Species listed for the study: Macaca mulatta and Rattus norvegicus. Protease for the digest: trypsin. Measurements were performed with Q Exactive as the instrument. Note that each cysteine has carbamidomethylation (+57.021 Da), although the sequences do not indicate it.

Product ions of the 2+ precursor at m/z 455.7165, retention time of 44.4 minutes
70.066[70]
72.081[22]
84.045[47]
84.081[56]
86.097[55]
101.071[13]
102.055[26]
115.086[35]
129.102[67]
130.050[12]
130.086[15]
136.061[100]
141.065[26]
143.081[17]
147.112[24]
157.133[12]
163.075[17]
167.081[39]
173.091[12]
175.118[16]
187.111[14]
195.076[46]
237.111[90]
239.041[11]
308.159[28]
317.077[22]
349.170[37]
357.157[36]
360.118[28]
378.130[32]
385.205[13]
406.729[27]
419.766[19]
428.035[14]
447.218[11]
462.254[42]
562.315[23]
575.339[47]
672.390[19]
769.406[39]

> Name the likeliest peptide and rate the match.
AS(ph)PLLSDK
Confidence in the match: 0.99

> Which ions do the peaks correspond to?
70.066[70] P immonium
72.081[22] n/a
84.045[47] n/a
84.081[56] K-NH3 immonium
86.097[55] L/I immonium
101.071[13] n/a
102.055[26] n/a
115.086[35] n/a
129.102[67] y1-H2O
130.050[12] n/a
130.086[15] y1-NH3
136.061[100] n/a
141.065[26] b2-H3PO4
143.081[17] n/a
147.112[24] y1
157.133[12] n/a
163.075[17] n/a
167.081[39] n/a
173.091[12] n/a
175.118[16] n/a
187.111[14] n/a
195.076[46] n/a
237.111[90] n/a
239.041[11] b2
308.159[28] n/a
317.077[22] n/a
349.170[37] y3
357.157[36] n/a
360.118[28] n/a
378.130[32] n/a
385.205[13] n/a
406.729[27] precursor-H3PO4^2+
419.766[19] n/a
428.035[14] n/a
447.218[11] n/a
462.254[42] y4
562.315[23] n/a
575.339[47] y5
672.390[19] y6
769.406[39] n/a

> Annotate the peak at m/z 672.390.
You are looking at y6 at m/z 672.390, which corresponds to the last 6 residues (PLLSDK), charge 1+.

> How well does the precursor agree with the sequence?
Error in ppm: -2.7 (calculated m/z 455.7177).

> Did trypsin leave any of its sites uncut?
No missed cleavages.